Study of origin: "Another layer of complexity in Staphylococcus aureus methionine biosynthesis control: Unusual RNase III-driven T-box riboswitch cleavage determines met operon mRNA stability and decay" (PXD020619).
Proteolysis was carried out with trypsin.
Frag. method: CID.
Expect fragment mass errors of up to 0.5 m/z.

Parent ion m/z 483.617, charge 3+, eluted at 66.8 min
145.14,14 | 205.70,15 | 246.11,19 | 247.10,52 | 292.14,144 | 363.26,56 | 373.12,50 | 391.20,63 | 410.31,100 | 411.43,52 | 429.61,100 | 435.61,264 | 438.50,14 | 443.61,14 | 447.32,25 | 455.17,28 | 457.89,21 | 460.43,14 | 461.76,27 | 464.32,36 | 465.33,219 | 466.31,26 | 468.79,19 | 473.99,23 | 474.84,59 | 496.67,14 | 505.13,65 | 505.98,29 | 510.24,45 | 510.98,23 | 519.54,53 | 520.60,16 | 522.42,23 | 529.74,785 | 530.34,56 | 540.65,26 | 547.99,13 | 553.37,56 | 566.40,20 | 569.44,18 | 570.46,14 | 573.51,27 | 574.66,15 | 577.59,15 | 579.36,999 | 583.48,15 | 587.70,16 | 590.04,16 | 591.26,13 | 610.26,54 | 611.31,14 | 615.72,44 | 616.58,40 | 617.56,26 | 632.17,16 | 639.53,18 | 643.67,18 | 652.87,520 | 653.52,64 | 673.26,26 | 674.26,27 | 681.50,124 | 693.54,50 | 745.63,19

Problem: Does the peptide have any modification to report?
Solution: Yes, a heavy SILAC label on R9 and a heavy SILAC label on K14.

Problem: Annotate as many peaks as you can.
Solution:
522.42  y5
529.74  y10^2+
579.36  y11^2+ +V
652.87  y12^2+ +F
435.61  y12^3+
681.50  y13^2+ +G
292.14  b3 +SGF
391.20  b4 +V
464.32  b9^2+
429.61  y8^2+ or y12-18^3+

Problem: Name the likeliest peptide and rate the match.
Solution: SGFVSIIGR(+10.01)PNVGK(+8.01)
P(correct): 0.99
Other candidates: none

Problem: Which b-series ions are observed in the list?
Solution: b3, b4 and b9.

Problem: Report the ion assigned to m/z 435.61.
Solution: The peak at m/z 435.61 is the ion y12^3+, which here means the last 12 residues (FVSIIGRPNVGK), charge 3+.

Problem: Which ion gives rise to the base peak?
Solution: The ion at m/z 579.36 is y11^2+, corresponding to the last 11 residues (VSIIGRPNVGK), charge 2+.